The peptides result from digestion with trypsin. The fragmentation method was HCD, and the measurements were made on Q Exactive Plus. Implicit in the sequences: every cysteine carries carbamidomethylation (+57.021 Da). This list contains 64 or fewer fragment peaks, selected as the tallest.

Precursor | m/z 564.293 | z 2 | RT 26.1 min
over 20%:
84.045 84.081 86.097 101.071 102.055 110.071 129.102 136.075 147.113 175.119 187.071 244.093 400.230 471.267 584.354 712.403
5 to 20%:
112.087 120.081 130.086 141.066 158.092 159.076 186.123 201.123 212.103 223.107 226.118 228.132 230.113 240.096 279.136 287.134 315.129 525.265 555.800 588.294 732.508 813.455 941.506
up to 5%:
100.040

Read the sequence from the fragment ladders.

Precursor m/z 564.293 at 2+ works out to 1126.571 Da neutral mass.

y-ion series, C-terminus onward, starting at 19.018 (water plus a proton):
y1 175.119: +156.101 = R
y3 400.230: +225.111 = a gap that could be P + Q
y4 471.267: +71.037 = A
y5 584.354: +113.087 = L/I
y6 712.403: +128.049 = Q
y7 813.455: +101.052 = T
y(n) 941.506: +128.051 = a gap that could be Q, or A + G
Last y ion to whole peptide (MH+): 186.07 = a gap that could be W, or A + D, or E + G

b series from the N-terminal end, starting value H+ (1.007):
b(n) 187.071: +186.064 = a gap that could be W, or A + D, or E + G
b(n) 244.093: +57.022 = G
b(n) 315.129: +71.036 = A

Combined: [186.064]GATQLA[225.111]R. These steps give only the mass of each gap. L stands for leucine or isoleucine, which have the same mass.

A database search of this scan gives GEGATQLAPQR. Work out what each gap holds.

GE accounts for the 186.064 gap (calc. 186.064).
PQ accounts for the 225.111 gap (calc. 225.111).
Whole peptide: calculated 1126.573 Da, measured 1126.571.

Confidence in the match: 99%
Matched peaks:
- y1, 175.119
- y3, 400.230
- y4, 471.267
- y5, 584.354
- y6, 712.403
- y7, 813.455
- y9, 941.506
- b2, 187.071
- b3, 244.093
- b4, 315.129
- y1-NH3, 158.092
- a2, 159.076
- a4, 287.134
- int. TQ-H2O, 212.103
- int. PQ, 226.118
- int. TQ, 230.113
- imm E-H2O, 84.045
- imm L/I, 86.097
- imm Q, 101.071
- imm E, 102.055
- imm R-NH3, 112.087